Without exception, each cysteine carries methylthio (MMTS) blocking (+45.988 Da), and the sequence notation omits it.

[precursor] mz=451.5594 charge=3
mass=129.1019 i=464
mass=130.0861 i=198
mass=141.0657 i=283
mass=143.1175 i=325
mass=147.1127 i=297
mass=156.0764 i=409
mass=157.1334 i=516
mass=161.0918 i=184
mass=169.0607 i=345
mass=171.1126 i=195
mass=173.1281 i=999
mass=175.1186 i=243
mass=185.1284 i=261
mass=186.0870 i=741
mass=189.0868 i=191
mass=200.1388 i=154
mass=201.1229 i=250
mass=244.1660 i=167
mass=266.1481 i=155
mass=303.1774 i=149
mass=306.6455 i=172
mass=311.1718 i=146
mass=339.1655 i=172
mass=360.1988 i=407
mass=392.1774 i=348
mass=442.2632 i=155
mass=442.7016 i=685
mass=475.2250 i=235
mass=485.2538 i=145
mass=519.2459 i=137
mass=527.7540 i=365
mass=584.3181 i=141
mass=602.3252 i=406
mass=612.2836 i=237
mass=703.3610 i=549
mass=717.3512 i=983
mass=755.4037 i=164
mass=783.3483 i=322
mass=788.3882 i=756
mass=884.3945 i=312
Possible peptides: {"ANLGLTGNHDQGR": "99%"}
Modifications: none
Molecular formula: C54H89N21O20
Monoisotopic mass: 1351.6593 Da
Explained intensity: 35%
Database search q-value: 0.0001
Observed mass: 1351.656 Da
Stretches of unproven order: A1-N2, G4-L5, G7-N8, Q11-G12
Labelled peaks:
mz,ion
169.0607,b(2)-NH3
175.1186,y(1)
186.0870,b(2)
306.6455,y(5)(2+)
339.1655,b(4)-NH3
360.1988,y(3)
392.1774,y(7)(2+)
442.7016,y(8)(2+)
475.2250,y(4)
519.2459,y(10)-NH3(2+)
527.7540,y(10)(2+)
612.2836,y(5)
783.3483,y(7)
884.3945,y(8)

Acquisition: This one is from Marchantia polymorpha. The peptides result from digestion with trypsin. Run on Orbitrap Exploris 480, fragmented with HCD.